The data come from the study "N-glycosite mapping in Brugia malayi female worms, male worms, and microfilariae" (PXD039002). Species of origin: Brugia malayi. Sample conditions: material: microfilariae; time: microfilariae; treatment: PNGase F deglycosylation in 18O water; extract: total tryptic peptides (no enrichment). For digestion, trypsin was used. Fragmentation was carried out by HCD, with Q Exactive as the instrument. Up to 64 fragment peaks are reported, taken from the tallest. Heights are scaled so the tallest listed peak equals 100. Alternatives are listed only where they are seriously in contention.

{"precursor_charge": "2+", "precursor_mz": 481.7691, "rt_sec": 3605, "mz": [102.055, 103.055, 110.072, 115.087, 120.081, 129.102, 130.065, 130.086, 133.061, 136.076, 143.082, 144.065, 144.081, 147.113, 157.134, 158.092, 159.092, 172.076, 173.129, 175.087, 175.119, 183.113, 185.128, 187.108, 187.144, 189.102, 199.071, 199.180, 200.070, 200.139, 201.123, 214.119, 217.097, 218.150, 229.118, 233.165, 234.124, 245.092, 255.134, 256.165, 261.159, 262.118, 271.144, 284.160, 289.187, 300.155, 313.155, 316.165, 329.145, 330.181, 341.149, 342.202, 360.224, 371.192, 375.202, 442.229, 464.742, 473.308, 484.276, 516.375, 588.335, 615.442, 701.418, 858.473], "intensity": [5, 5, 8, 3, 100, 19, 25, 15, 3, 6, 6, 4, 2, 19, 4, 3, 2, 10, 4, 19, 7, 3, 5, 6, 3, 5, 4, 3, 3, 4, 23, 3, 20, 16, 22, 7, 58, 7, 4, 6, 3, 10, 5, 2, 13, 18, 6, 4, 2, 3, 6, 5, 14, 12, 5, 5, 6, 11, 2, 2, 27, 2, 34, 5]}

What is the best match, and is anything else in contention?
NFIDIAAAK, probability 0.99

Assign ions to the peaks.
int. AA-CO 115.087, immonium F 120.081, y1-H2O+ 129.102, y1-NH3+ 130.086, int. AA 143.082, y1+ 147.113, int. IA-CO 157.134, int. IA 185.128, y2-H2O+ 200.139, y2-NH3+ 201.123, int. AAA 214.119, y2+ 218.150, int. ID 229.118, int. FI-CO 233.165, a2+ 234.124, b2-NH3+ 245.092, int. IAA 256.165, int. FI 261.159, b2+ 262.118, y3+ 289.187, int. DIA 300.155, int. IDI 342.202, y4+ 360.224, int. DIAA 371.192, b3+ 375.202, y5+ 473.308, y6+ 588.335, y7+ 701.418